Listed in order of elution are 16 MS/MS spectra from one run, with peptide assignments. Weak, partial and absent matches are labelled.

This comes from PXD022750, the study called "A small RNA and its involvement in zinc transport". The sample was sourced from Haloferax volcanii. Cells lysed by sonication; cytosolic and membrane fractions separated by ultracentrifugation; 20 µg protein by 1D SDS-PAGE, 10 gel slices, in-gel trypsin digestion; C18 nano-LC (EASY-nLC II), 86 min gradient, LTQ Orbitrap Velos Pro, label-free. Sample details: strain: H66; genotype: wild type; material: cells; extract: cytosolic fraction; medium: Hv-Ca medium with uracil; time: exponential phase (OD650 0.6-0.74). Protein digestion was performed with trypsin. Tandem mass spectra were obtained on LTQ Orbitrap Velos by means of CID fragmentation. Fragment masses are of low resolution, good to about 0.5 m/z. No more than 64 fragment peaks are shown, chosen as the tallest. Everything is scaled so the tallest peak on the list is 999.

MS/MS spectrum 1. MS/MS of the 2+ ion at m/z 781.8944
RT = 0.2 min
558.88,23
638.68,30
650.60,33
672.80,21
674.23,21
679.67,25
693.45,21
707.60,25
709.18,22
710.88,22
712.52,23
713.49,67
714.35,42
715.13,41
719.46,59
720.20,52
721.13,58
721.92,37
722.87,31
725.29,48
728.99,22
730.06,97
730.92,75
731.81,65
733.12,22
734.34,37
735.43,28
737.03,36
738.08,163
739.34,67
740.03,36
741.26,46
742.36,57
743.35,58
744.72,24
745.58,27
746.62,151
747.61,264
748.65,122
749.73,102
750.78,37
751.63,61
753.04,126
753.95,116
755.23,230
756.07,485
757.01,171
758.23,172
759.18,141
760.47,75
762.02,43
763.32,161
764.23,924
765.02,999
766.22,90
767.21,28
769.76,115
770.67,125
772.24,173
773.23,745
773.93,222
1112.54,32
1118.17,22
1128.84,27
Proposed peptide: none found

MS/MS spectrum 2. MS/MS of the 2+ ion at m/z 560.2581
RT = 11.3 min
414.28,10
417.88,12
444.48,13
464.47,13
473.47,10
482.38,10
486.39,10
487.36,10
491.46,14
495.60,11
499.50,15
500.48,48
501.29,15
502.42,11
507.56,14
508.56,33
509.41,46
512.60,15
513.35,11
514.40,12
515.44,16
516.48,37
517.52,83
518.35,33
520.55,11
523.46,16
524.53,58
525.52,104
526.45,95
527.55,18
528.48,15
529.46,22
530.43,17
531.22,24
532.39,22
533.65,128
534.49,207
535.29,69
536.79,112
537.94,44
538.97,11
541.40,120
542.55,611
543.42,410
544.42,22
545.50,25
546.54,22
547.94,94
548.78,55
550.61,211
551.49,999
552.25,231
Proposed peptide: no peptide assigned

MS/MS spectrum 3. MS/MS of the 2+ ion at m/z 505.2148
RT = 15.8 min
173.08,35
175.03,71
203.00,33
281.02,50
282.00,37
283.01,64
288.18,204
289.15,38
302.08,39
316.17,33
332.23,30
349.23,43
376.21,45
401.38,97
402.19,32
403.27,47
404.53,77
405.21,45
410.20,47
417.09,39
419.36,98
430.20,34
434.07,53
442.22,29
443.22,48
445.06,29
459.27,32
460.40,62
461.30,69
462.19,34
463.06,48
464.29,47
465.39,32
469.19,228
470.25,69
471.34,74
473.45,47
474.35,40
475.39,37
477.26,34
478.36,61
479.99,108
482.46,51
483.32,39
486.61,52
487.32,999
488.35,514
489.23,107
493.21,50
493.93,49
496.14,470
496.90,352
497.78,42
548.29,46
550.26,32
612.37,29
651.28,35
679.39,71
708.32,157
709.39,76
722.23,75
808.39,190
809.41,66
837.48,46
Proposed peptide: GDEGM(ox)TDLR (50%); or none of these (50%)
Assigned peaks:
173.08: b2
175.03: y1
288.18: y2
302.08: b3
403.27: y3
419.36: y7(2+)
487.32: y4-17
496.14: parent-18(2+)
651.28: y5
708.32: y6
709.39: y6+i
722.23: b7
837.48: y7

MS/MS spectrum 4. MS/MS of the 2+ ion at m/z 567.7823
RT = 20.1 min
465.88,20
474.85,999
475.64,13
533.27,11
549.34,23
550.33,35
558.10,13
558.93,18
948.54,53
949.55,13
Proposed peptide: SVPSQM(ox)SLGGR (60%); or none of these (40%)
Assigned peaks:
465.88: y9-18(2+)
474.85: y9(2+)
948.54: y9
949.55: y9+i

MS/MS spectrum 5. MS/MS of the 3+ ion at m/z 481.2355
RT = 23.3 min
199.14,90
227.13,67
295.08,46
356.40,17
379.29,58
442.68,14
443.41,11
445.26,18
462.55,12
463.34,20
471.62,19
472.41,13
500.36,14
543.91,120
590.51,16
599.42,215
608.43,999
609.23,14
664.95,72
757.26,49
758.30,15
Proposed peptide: LIESDGDTEAVHR (90%)
Calculated monoisotopic mass: 1440.6845 Da | Bond coverage: 3 of 12 | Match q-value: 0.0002
Assigned peaks:
199.14: a2
227.13: b2
543.91: y10(2+)
599.42: y11-18(2+)
608.43: y11(2+)
664.95: y12(2+)

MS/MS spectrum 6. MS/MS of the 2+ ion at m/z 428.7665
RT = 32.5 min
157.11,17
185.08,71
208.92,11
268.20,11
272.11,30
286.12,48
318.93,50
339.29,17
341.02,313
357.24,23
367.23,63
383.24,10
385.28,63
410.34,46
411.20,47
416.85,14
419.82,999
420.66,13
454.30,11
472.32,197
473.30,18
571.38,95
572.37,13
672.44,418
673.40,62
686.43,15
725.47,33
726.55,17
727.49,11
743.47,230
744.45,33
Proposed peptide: LAEALLAR (80%); or none of these (20%)
Assigned peaks:
185.08: b2
286.12: a3
357.24: a4
367.23: b4-18
385.28: b4
419.82: parent-18(2+)
472.32: y4
473.30: y4+i
672.44: y6
673.40: y6+i
725.47: y7-18
726.55: y7-18+i
743.47: y7
744.45: y7+i

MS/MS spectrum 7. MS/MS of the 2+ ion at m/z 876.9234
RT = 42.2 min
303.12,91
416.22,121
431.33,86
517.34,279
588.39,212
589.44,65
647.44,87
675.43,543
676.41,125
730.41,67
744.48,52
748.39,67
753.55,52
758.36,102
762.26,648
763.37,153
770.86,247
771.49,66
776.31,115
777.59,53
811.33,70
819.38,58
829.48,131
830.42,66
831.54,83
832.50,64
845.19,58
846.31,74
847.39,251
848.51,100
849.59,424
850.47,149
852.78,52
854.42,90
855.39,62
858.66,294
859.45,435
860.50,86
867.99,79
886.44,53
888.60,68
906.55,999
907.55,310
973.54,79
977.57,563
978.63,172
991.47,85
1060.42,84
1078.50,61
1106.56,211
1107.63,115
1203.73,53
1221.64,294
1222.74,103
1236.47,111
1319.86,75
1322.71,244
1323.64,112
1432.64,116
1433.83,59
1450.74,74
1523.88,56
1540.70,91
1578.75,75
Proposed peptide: not identified

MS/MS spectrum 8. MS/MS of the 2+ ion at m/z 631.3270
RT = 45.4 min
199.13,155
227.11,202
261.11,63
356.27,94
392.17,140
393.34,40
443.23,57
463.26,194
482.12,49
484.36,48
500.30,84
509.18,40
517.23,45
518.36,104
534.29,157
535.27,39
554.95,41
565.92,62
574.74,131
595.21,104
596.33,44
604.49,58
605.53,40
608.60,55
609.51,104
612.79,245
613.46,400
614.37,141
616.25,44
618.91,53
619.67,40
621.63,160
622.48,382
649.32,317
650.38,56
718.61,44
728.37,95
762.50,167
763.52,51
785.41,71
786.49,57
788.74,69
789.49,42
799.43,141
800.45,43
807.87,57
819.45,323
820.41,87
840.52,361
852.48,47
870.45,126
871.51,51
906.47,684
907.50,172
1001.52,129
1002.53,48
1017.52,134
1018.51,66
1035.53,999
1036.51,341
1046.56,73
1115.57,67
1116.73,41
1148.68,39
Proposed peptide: LLESGLDAAMNK (99%)
Calculated monoisotopic mass: 1260.6384 Da | Bond coverage: 11 of 11 | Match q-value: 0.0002
Assigned peaks:
199.13: a2
227.11: b2
261.11: y2
356.27: b3
392.17: y3
393.34: y3+i
443.23: b4
463.26: y4
500.30: b5
517.23: y5-17
518.36: y10(2+)
534.29: y5
535.27: y5+i
574.74: y11(2+)
613.46: b6
614.37: b6+i
622.48: parent-18(2+)
649.32: y6
650.38: y6+i
728.37: b7
762.50: y7
763.52: y7+i
799.43: b8
800.45: b8+i
819.45: y8
820.41: y8+i
852.48: b9-18
870.45: b9
871.51: b9+i
906.47: y9
907.50: y9+i
1001.52: b10
1002.53: b10+i
1017.52: y10-18
1035.53: y10
1036.51: y10+i
1115.57: b11
1116.73: b11+i
1148.68: y11

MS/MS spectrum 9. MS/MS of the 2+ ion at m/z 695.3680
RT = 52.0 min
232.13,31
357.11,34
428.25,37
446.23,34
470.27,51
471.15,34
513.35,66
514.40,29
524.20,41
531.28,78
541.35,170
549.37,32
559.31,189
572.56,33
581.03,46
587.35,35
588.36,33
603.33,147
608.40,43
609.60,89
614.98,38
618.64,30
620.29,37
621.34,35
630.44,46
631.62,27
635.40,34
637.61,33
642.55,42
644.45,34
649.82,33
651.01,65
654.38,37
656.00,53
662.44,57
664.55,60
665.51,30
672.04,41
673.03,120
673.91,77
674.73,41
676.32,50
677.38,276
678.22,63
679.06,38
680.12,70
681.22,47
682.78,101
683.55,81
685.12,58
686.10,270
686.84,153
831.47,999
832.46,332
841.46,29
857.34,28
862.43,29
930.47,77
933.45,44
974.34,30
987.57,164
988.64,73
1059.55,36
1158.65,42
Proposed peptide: IASMGVPNAFAVGR (99%)
Calculated monoisotopic mass: 1388.7235 Da | Bond coverage: 7 of 13 | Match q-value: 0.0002
Assigned peaks:
232.13: y2
541.35: b6-18
549.37: y5
559.31: b6
603.33: y6-17 or y12(2+)
620.29: y6
686.10: parent-18(2+)
831.47: y8
832.46: y8+i
841.46: b9
930.47: y9
987.57: y10
1059.55: b11
1158.65: b12

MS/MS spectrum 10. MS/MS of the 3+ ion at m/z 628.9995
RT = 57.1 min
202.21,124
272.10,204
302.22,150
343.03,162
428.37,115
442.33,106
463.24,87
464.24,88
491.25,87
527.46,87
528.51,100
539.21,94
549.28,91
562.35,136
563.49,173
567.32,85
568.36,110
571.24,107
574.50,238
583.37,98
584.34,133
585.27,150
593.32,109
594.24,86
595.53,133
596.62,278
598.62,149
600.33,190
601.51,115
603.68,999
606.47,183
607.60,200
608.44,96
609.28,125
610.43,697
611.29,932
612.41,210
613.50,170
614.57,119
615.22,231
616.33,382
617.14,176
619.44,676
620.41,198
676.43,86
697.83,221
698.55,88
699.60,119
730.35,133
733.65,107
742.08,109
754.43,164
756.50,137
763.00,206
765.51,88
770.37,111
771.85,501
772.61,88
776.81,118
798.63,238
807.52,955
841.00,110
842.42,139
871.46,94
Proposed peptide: GFQGTPTVLIDGEQVAPR (90%)
Calculated monoisotopic mass: 1883.9741 Da | Bond coverage: 8 of 17 | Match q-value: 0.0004
Assigned peaks:
272.10: y2
343.03: y3
442.33: y4
491.25: b5
549.28: y10(2+)
697.83: y13(2+)
756.50: y7
770.37: b8-18
771.85: b15(2+)
807.52: b16(2+)
841.00: y16(2+)
871.46: y8

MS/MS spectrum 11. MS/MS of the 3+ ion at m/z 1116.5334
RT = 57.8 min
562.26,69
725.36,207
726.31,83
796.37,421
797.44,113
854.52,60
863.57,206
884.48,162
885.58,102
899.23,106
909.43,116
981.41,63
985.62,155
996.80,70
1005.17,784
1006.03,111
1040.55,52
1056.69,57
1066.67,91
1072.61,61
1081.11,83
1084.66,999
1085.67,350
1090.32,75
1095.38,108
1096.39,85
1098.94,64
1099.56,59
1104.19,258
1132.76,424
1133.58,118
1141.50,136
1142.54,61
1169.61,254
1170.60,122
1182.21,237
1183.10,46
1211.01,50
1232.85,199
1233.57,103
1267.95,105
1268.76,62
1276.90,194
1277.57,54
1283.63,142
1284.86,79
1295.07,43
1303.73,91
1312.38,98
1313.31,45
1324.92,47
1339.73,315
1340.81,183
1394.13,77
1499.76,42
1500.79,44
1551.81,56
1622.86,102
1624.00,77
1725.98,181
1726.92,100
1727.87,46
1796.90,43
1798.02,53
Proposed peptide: no peptide assigned

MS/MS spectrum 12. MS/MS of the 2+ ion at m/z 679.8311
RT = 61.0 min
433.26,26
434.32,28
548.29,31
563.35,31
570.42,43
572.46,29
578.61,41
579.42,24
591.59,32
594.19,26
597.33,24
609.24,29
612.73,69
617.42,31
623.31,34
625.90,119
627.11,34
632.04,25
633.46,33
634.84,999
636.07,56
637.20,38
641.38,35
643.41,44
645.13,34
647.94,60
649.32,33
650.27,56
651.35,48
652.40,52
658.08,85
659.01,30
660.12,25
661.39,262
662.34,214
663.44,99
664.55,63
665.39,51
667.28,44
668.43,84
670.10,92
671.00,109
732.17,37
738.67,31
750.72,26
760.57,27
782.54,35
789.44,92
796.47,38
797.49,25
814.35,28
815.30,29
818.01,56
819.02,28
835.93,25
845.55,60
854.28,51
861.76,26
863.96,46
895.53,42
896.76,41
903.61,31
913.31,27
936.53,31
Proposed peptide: SDYGFLLESAEK (25%); or none of these (75%)
Assigned peaks:
434.32: y4
563.35: y5
671.00: parent-18(2+)
789.44: y7
796.47: b7
936.53: y8

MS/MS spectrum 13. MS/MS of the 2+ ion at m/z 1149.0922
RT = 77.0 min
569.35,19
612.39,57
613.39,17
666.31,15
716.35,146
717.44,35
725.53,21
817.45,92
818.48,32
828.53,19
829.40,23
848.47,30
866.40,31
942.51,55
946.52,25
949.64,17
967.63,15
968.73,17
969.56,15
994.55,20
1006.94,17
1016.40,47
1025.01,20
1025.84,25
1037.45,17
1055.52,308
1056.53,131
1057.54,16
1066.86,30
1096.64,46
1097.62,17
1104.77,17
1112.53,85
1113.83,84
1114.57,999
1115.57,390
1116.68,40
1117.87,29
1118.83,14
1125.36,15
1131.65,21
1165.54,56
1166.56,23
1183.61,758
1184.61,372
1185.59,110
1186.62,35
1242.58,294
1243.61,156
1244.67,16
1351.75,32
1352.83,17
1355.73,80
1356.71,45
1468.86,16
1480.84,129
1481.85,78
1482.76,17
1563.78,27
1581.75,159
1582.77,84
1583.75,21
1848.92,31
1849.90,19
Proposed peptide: VDDELKELLGAPAETPGLTVTE (90%)
Calculated monoisotopic mass: 2296.1686 Da | Bond coverage: 10 of 21 | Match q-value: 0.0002
Assigned peaks:
716.35: y7
717.44: y7+i
817.45: y8
818.48: y8+i
829.40: b7
942.51: b8
946.52: y9
1025.01: b20(2+)
1055.52: b9
1056.53: b9+i
1096.64: y11-18
1097.62: y11-18+i
1112.53: b10
1114.57: y11
1115.57: y11+i
1165.54: b11-18
1183.61: b11
1184.61: b11+i
1185.59: y12
1186.62: y12+i
1242.58: y13
1243.61: y13+i
1351.75: b13
1352.83: b13+i
1355.73: y14
1356.71: y14+i
1480.84: b14
1481.85: b14+i
1563.78: b15-18
1581.75: b15
1582.77: b15+i
1848.92: b18
1849.90: b18+i

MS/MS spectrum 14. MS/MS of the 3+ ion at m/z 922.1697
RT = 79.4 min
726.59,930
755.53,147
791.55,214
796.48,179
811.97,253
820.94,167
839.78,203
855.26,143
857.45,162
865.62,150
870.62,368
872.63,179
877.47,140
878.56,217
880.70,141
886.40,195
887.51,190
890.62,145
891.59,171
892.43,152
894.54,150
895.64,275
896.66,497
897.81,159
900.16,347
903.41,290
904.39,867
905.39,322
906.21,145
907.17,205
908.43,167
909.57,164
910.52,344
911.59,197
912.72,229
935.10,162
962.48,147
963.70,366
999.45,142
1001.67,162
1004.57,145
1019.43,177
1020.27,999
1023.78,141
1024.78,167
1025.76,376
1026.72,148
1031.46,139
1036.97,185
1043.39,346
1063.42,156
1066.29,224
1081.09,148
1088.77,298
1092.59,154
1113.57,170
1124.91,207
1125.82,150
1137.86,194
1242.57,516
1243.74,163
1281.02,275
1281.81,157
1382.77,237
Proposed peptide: VLAEELTDELESPTLVEGLPGVGLVGK (90%)
Calculated monoisotopic mass: 2763.4794 Da | Bond coverage: 7 of 26 | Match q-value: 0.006
Assigned peaks:
726.59: y8
839.78: y9
870.62: b16(2+)
896.66: y10
897.81: y10+i
935.10: b17(2+)
963.70: b18(2+)
1020.27: b19(2+)
1025.76: y11
1026.72: y11+i
1113.57: b10
1124.91: y12
1125.82: y12+i
1242.57: b11
1243.74: b11+i

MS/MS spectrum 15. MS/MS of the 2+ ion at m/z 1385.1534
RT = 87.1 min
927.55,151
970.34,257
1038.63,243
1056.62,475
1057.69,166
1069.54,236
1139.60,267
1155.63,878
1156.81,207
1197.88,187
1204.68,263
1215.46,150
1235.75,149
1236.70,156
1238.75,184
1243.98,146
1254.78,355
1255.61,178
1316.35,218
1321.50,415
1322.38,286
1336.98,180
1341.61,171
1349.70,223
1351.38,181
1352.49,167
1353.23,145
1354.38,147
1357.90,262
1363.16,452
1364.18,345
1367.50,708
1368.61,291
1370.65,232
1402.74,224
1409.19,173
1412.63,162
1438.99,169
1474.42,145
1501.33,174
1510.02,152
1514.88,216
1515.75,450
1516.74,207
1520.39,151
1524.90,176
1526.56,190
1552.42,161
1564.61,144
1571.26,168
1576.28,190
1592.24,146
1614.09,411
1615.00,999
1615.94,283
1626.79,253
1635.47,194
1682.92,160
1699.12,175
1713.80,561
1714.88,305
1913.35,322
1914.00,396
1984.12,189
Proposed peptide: (pyro)-QEVADFLDSVDEALVVEM(ox)TASAQFR (90%)
Calculated monoisotopic mass: 2768.2851 Da | Bond coverage: 8 of 24 | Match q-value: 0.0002
Assigned peaks:
927.55: y8
970.34: b9-18
1038.63: y9-18
1056.62: y9
1057.69: y9+i
1069.54: b10-18
1155.63: y10
1156.81: y10+i
1236.70: y11-18
1254.78: y11
1255.61: y11+i
1349.70: y12-18
1367.50: y12
1368.61: y12+i
1402.74: b13
1438.99: y13
1515.75: b14
1516.74: b14+i
1615.00: b15
1615.94: b15+i
1682.92: y15
1713.80: b16
1714.88: b16+i
1984.12: y18

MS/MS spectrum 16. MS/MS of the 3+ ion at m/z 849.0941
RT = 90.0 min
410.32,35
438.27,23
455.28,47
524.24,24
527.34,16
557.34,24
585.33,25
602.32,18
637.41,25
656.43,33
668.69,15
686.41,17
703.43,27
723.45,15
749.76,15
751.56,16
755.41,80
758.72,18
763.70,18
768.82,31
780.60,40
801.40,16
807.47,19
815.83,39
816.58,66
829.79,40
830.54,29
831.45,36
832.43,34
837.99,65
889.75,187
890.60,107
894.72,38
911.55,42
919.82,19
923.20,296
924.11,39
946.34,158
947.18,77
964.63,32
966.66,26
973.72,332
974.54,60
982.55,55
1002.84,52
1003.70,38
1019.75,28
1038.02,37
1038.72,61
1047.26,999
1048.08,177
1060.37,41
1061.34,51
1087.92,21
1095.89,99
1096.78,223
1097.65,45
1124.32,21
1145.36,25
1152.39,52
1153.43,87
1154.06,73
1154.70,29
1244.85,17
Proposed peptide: ELIADLLFDADEGLAGHVSEQFR (80%); or none of these (20%)
Assigned peaks:
524.24: b5-18
637.41: b6-18
815.83: y15(2+)
889.75: y16(2+)
946.34: y17(2+)
1095.89: y20(2+)